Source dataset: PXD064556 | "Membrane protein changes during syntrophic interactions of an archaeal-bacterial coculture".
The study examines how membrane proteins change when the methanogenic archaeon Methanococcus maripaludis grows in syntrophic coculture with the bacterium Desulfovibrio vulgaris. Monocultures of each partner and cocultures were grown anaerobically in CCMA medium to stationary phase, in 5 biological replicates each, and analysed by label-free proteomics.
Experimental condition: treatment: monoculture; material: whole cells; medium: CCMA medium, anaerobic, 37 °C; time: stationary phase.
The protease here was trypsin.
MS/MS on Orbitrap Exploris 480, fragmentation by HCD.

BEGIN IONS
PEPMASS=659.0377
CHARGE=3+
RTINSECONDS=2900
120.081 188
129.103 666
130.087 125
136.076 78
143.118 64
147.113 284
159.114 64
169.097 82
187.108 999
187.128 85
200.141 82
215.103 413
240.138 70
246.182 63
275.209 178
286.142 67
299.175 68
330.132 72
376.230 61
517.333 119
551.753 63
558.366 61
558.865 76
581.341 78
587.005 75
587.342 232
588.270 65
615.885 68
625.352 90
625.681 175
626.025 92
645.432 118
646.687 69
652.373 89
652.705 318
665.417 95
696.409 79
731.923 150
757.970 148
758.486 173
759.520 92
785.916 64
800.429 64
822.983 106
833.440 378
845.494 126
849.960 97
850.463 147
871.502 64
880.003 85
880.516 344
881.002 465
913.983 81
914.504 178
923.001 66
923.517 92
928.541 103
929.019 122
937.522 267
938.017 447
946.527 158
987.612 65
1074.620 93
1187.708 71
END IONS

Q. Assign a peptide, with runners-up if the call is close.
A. DVANIAGFLKIPFDEVVK 0.99

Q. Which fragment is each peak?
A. a2 = 187.108; y1-18 = 129.103; y16^2 = 881.002; b2 = 215.103; y7 = 833.440; y1 = 147.113; immonium F = 120.081; y8 = 946.527; y13^2 = 731.923; y15^2 = 845.494; y1-17 = 130.087; y9 = 1074.620; y12^2 = 696.409; y10 = 1187.708; ANI internal = 299.175; b3 = 286.142; PFDEV internal = 588.270; y2 = 246.182